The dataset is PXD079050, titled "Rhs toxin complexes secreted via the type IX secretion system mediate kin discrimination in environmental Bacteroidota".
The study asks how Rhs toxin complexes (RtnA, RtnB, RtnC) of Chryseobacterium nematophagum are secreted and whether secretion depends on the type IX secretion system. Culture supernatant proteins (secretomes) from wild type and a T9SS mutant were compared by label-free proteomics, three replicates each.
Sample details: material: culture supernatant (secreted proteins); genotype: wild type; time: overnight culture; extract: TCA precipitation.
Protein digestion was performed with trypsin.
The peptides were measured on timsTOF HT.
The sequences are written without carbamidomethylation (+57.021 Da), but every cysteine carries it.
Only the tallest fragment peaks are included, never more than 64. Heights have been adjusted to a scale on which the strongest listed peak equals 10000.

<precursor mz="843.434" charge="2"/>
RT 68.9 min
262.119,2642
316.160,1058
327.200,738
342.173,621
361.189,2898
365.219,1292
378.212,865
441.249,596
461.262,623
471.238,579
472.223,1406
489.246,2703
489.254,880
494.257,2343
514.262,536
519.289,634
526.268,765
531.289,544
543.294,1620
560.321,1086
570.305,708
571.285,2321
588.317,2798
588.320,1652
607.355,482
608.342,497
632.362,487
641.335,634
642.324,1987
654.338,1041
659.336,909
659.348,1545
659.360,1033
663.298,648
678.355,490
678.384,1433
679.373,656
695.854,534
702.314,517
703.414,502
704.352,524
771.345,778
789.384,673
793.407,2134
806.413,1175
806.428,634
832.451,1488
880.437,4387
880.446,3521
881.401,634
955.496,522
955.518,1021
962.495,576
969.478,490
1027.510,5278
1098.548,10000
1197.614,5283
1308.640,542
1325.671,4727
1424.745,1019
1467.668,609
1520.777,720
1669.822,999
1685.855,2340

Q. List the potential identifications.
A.
1. FNVQVAFSDALEFAK (confident, 99%)

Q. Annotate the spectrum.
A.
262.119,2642 b(2)
316.160,1058 unknown
327.200,738 unknown
342.173,621 unknown
361.189,2898 b(3)
365.219,1292 y(3)
378.212,865 unknown
441.249,596 internal-NVQV
461.262,623 unknown
471.238,579 b(4)-H2O
472.223,1406 b(4)-NH3
489.246,2703 b(4)
489.254,880 unknown
494.257,2343 y(4)
514.262,536 y(9)++
519.289,634 unknown
526.268,765 unknown
531.289,544 unknown
543.294,1620 unknown
560.321,1086 a(5)
570.305,708 b(5)-H2O
571.285,2321 b(5)-NH3
588.317,2798 b(5)
588.320,1652 unknown
607.355,482 y(5)
608.342,497 unknown
632.362,487 unknown
641.335,634 b(6)-H2O
642.324,1987 b(6)-NH3
654.338,1041 y(12)-H2O++
659.336,909 unknown
659.348,1545 b(6)
659.360,1033 unknown
663.298,648 unknown
678.355,490 unknown
678.384,1433 y(6)
679.373,656 unknown
695.854,534 unknown
702.314,517 unknown
703.414,502 unknown
704.352,524 y(13)-NH3++
771.345,778 unknown
789.384,673 b(7)-NH3
793.407,2134 y(7)
806.413,1175 b(7)
806.428,634 unknown
832.451,1488 unknown
880.437,4387 y(8)
880.446,3521 unknown
881.401,634 unknown
955.496,522 unknown
955.518,1021 unknown
962.495,576 unknown
969.478,490 unknown
1027.510,5278 y(9)
1098.548,10000 y(10)
1197.614,5283 y(11)
1308.640,542 y(12)-NH3
1325.671,4727 y(12)
1424.745,1019 y(13)
1467.668,609 unknown
1520.777,720 y(14)-H2O
1669.822,999 unknown
1685.855,2340 prec

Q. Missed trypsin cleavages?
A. Zero.

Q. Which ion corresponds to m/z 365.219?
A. The ion at m/z 365.219 is y(3), corresponding to the last 3 residues (FAK), charge 1+.